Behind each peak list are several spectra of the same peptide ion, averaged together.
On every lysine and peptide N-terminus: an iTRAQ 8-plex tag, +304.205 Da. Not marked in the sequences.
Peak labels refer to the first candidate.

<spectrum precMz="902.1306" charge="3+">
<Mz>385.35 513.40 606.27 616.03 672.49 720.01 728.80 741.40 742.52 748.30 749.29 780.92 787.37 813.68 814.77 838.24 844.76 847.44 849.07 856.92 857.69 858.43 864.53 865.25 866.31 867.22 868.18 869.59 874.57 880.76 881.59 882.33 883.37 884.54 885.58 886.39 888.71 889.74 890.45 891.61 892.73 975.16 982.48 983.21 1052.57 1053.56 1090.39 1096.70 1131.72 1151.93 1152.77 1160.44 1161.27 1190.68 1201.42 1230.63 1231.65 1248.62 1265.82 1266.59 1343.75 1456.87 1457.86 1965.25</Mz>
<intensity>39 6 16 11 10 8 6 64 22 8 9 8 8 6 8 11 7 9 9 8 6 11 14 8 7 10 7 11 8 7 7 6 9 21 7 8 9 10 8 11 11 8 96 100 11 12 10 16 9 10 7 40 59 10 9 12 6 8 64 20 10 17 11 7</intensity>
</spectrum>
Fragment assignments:
mz,ion
385.35,y3
513.40,y4
741.40,y6
1248.62,y10
787.37,y13(2+)
880.76,y15(2+)
606.27,b3
1131.72,b8
1230.63,b9
1343.75,b10
1456.87,b11
982.48,b15(2+)
1096.70,b17(2+)
1160.44,b18(2+)
1265.82,b20(2+)
720.01,b11-H2O(2+)
616.03,b9(2+) or y10-H2O(2+)
672.49,b10(2+) or y11-H2O(2+)
742.52,y6+i
1231.65,b9+i
1457.86,b11+i
Putative peptide: ETAPQNSVVIIDMNM(+15.99)PMQPLR [0.70]; alternatively ETAPQNSVVIIDM(+15.99)NMPMQPLR [0.25]
Localization is not certain.

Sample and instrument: The material is from Arabidopsis thaliana. Tandem mass spectra were obtained by CID. Fragment masses are of low resolution, good to about 0.5 m/z.